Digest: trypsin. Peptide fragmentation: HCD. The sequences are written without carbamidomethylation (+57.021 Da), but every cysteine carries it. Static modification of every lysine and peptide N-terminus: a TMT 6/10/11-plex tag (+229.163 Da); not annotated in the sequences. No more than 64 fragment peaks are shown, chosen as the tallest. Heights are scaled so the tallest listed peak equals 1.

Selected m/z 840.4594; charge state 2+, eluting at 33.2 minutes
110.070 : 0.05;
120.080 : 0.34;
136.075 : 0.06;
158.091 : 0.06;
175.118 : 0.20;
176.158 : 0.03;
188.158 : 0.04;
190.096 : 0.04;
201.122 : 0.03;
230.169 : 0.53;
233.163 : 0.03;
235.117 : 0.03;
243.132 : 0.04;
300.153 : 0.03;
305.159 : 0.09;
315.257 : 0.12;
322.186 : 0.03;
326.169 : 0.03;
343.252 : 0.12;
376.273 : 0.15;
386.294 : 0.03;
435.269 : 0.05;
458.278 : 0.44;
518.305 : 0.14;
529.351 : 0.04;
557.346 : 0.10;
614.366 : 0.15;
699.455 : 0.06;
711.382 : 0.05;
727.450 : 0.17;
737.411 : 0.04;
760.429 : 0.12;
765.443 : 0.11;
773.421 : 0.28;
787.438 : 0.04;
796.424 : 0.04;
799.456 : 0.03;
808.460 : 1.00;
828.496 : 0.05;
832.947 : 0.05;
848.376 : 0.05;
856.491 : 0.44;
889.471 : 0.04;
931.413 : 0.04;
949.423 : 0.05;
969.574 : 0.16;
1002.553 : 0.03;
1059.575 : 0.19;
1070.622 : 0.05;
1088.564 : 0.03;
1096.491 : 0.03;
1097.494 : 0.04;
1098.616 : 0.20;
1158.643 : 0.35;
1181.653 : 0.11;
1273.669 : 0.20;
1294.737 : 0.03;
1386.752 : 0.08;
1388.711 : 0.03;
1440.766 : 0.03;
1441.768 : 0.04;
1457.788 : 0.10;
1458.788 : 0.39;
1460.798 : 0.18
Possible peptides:
#1 LDVGLELEM(+15.99)LFR, high
Modified residues: oxidation on M9; Theoretical neutral mass: 1678.9167 Da; Precursor mass error: -7.4 ppm; Share of listed intensity explained: 71%; Backbone bonds with an ion: 11 of 11; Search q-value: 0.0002; Observed mass: 1678.904 Da; Order taken from the database: none
Assignments: 175.12 (y1), 322.19 (y2), 435.27 (y3), 343.25 (b1), 458.28 (b2), 557.35 (b3), 614.37 (b4), 727.45 (b5), 856.49 (b6), 969.57 (b7), 1098.62 (b8), 158.09 (y1-17), 305.16 (y2-17), 518.31 (y4-64), 760.43 (y6-64), 889.47 (y7-64), 1002.55 (y8-64), 1059.58 (y9-64), 1158.64 (y10-64), 1273.67 (y11-64), 1181.65 (b9-64), 1294.74 (b10-64), 315.26 (a1), 529.35 (a3), 699.46 (a5), 828.50 (a6), 1070.62 (a8), 808.46 (p-64^2), 300.15 (internal GLE), 120.08 (imm. F), 230.17 (tag ion)